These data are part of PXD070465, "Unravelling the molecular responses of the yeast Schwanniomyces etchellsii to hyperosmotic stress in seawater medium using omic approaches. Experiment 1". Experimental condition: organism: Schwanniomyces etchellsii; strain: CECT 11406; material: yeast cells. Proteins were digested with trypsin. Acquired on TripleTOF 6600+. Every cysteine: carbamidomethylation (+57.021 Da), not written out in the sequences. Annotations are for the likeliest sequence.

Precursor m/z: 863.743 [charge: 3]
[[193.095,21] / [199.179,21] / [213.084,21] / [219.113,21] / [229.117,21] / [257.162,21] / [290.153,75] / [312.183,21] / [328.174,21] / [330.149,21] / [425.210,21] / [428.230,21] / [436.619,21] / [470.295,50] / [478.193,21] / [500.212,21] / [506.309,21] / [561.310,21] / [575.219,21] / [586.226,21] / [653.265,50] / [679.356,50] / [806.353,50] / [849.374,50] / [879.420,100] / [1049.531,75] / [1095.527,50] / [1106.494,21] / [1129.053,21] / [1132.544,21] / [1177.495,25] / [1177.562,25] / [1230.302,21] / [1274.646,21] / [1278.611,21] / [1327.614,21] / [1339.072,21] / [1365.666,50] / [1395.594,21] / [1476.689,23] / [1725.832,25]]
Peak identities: b2 (219.11), int ID (229.12), b3 (290.15), y5-H2O (561.31), b8 (849.37), y8 (879.42), y10 (1049.53), b10 (1095.53), y11 (1177.56), y12 (1278.61), y13 (1365.67), y14-H2O (1476.69)
Proposed peptides:
1. FAAPDSPYVFESTQGIDANDIFGK [highly likely]
Modifications: none
Elemental formula: C118H169N27O39
Calculated mass: 2588.2071 Da
Share of listed intensity explained: 42%
Backbone bonds with an ion: 9 of 23
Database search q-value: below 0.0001
Order taken from the database: F1-A2, P4-Y8, V9-F10, G15-I16, D17-K24